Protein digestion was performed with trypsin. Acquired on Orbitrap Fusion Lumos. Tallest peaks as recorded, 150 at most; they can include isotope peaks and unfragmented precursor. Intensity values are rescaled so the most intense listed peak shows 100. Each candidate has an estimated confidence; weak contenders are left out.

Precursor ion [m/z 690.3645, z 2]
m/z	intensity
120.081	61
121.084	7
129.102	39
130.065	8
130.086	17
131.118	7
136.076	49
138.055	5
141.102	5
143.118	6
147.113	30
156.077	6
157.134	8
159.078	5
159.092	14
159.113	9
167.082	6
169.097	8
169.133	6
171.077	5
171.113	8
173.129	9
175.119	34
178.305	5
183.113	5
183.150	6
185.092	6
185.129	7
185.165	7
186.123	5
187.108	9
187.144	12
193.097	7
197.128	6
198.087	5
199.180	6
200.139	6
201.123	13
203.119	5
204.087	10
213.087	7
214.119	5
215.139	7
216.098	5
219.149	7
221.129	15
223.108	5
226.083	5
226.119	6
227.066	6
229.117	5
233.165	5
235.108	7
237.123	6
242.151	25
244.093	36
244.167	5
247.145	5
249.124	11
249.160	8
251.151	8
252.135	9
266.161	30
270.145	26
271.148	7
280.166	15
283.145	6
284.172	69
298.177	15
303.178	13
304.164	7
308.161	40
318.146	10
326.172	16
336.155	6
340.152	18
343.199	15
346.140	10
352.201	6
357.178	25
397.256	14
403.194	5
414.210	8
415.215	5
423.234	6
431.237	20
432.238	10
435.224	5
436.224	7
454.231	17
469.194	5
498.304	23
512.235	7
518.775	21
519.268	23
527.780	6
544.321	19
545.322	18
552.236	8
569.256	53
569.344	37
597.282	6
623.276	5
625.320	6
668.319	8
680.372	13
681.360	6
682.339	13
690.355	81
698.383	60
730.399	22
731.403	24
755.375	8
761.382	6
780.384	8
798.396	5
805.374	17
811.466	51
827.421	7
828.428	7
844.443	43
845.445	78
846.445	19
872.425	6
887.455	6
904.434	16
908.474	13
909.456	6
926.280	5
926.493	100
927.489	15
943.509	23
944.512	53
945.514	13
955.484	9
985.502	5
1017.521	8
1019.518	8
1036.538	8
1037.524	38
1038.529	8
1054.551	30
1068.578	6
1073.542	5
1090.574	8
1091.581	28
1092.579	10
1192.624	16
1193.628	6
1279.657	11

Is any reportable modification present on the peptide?
Yes, cyclisation to pyroglutamate on the N-terminus.

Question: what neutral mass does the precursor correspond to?
1378.714 Da; that is (m/z − 1.00728) times 2.

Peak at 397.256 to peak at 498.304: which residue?
Observed 101.048, residue mass 101.048, matched to threonine (T).

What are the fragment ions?
y(1) = 147.11, y(2) = 284.17, y(3) = 397.26, y(4) = 498.30, y(5) = 569.34, y(6) = 698.38, y(7) = 811.47, y(8) = 926.49, y(9) = 1054.55, y(9)²⁺ = 527.78, b(2) = 213.09, b(3) = 326.17, b(4) = 454.23, b(5) = 569.26, b(6) = 682.34, y(1)-H2O = 129.10, y(1)-NH3 = 130.09, y(2)-H2O = 266.16, y(6)-H2O = 680.37, y(9)-H2O = 1036.54, y(9)-NH3 = 1037.52, y(9)-H2O²⁺ = 518.78, y(9)-NH3²⁺ = 519.27, b(3)-H2O = 308.16, b(4)-H2O = 436.22, b(5)-NH3 = 552.24, a(2) = 185.09, a(3) = 298.18, prec-H2O²⁺ = 681.36, internal TIQ = 343.20, internal TIH = 352.20, internal IQD = 357.18, internal ATIH = 423.23, y(8) M+1 = 927.49, y(9)-NH3 M+1 = 1038.53

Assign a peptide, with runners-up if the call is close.
(-17.03)-QTIQDLEATIHK
P(correct): 99%

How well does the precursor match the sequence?
We calculate m/z 690.3619, so the error is +3.8 ppm.

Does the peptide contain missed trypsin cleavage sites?
Missed cleavages: none.

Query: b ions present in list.
b2, b3, b4, b5 and b6.

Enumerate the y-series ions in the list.
y1, y2, y3, y4, y5, y6, y7, y8 and y9.